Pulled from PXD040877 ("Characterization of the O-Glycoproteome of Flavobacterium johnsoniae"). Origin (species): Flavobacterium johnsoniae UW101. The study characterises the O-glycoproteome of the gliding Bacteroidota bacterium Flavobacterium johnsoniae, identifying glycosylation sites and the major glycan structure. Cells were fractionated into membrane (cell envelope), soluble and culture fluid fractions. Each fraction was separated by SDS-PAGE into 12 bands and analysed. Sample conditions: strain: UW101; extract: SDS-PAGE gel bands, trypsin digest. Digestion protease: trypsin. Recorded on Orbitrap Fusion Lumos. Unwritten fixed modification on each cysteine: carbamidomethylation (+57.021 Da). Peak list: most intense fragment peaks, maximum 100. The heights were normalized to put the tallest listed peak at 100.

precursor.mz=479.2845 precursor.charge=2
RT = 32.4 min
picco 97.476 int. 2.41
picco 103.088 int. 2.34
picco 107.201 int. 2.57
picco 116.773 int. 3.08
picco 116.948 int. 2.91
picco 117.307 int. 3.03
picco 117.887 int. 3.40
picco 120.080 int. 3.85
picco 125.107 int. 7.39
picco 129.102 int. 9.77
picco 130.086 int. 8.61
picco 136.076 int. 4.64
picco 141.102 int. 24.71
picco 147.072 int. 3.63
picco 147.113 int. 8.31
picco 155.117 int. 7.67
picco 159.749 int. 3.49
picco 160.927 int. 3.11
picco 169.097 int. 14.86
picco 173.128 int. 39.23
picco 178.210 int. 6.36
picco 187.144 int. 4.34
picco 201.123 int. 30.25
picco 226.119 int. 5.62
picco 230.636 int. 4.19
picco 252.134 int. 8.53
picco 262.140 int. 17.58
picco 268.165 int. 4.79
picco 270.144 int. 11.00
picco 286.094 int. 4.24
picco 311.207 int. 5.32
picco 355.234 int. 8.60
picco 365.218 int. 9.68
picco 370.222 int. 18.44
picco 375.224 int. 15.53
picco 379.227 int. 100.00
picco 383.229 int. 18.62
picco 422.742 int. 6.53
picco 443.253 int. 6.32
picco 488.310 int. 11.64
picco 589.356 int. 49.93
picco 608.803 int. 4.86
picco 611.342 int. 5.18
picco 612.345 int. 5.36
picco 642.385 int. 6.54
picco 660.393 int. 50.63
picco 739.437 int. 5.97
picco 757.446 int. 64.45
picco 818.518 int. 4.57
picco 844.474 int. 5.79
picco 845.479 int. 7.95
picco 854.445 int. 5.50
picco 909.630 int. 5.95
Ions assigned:
  147.113 y1+
  262.140 y2+
  375.224 y3+
  488.310 y4+
  589.356 y5+
  660.393 y6+
  757.446 y7+
  379.227 y7++
  844.474 y8+
  422.742 y8++
  201.123 b2+
  129.102 y1-H2O+
  130.086 y1-NH3+
  642.385 y6-H2O+
  739.437 y7-H2O+
  370.222 y7-H2O++
  173.128 a2+
  141.102 internal PA-CO
  169.097 internal PA
  252.134 internal PAT-H2O
  270.144 internal PAT
  383.229 internal PATL
  443.253 internal TLLD
  611.342 internal PATLLD
Peptide call: LSPATLLDK
Est. probability: 99%
Calculated monoisotopic mass: 956.5542 Da | Precursor error: +0.2 ppm | Bond coverage: 8 of 8 | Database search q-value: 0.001 | Cleavage: one end was not made by the enzyme | Order not shown by the fragments: none